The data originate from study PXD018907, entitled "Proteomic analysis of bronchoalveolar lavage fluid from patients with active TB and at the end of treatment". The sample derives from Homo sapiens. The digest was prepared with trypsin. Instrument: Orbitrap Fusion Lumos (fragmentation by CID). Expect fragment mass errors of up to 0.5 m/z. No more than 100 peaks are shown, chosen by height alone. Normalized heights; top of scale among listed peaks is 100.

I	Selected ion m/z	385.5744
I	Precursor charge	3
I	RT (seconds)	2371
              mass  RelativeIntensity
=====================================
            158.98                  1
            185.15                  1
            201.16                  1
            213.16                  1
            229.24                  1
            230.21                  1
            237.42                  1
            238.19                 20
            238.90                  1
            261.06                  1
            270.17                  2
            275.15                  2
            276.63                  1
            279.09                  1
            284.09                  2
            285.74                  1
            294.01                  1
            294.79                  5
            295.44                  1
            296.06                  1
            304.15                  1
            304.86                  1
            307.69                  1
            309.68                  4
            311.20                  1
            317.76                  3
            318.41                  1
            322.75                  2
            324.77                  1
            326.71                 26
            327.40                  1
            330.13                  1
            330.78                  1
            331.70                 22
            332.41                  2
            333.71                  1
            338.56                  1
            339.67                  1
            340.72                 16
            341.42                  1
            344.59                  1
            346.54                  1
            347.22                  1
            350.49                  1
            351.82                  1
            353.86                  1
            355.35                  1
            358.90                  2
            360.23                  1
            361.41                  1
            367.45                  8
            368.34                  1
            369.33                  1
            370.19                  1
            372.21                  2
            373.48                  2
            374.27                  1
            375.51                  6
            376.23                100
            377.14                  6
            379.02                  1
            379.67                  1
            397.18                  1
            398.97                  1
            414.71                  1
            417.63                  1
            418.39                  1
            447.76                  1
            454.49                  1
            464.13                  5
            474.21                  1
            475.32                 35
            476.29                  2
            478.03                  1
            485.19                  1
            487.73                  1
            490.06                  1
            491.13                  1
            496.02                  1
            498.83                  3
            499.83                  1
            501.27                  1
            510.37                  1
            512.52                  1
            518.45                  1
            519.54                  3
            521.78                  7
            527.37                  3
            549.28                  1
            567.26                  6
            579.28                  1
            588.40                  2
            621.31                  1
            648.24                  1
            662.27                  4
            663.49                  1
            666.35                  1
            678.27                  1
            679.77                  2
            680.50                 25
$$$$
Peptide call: TGTHGLLVK[TMT6plex]
Confidence in the match: 99%
Elemental formula: C49[13C]4H92N13[15N]O14
Calculated mass: 1153.7022 Da
Backbone bonds with an ion: 5 of 8
Protein match: Alpha-2-macroglobulin (A2M, P01023)
Fragment assignments: 376.23 (y1), 475.32 (y2), 680.50 (b7), 331.70 (b7-18^2+), 238.19 (y2^2+), 340.72 (b7^2+), 567.26 (b6), 377.14 (y1 M+1), 294.79 (y3^2+), 662.27 (b7-18), 498.83 (y7^2+), 527.37 (y8^2+), 476.29 (y2 M+1)